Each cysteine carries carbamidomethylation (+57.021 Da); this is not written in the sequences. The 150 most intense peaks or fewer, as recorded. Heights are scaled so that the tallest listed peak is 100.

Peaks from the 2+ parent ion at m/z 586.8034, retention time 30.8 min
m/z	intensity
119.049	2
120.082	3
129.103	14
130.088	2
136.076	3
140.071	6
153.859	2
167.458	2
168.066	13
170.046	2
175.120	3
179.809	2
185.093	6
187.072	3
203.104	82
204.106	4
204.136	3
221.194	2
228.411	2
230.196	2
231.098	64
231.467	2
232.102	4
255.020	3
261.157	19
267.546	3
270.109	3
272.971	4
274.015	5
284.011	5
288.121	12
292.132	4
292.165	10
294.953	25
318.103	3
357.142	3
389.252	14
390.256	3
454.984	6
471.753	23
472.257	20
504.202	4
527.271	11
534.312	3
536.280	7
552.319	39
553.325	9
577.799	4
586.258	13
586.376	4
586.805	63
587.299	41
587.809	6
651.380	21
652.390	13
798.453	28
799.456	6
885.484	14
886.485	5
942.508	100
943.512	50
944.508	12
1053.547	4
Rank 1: TEGSFVYKGGK
P(correct): 99%
Elemental formula: C53H81N13O17
Calculated mass: 1171.5873 Da
Error: +4.2 ppm
Source protein: Rab GDP dissociation inhibitor beta (GDI2, P50395)
Location: 105-115
Marked peaks: 120.082 is imm F | 129.103 is y1-18 | 130.088 is y1-17 | 136.076 is imm Y | 187.072 is int EG | 203.104 is a2 | 204.106 is a2 iso1 | 204.136 is y2 | 231.098 is b2 | 232.102 is b2 iso1 | 261.157 is y3 | 270.109 is b3-18 | 288.121 is b3 | 292.132 is int GSF | 292.165 is int YK | 357.142 is b4-18 | 389.252 is y4 | 390.256 is y4 iso1 | 471.753 is y9^2 | 472.257 is y9^2 iso1 | 504.202 is b5-18 | 527.271 is y10-18^2 | 536.280 is y10^2 | 552.319 is y5 | 553.325 is y5 iso1 | 577.799 is precursor-18^2 | 586.805 is precursor^2 | 651.380 is y6 | 798.453 is y7 | 799.456 is y7 iso1 | 885.484 is y8 | 886.485 is y8 iso1 | 942.508 is y9 | 943.512 is y9 iso1 | 944.508 is y9 iso2 | 1053.547 is y10-18

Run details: Material from Homo sapiens was analysed. The peptide ions were fragmented by HCD.